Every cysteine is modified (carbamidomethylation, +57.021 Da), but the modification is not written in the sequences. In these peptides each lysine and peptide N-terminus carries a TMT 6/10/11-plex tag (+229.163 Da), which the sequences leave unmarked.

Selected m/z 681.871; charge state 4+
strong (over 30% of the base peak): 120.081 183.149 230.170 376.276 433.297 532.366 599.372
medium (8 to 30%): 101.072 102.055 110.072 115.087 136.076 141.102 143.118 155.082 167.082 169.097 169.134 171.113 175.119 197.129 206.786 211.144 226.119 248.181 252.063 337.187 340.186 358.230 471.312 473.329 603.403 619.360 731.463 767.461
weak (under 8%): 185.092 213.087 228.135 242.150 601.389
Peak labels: no assignments
Suggested sequence: no peptide assigned

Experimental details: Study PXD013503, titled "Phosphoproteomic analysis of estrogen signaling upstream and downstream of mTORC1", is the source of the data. Taxonomy: Homo sapiens. Recorded for this sample: strain: MCF-7; material: cells; mixed conditions: estrogen; estrogen plus rapamycin. These spectra were measured on Q Exactive.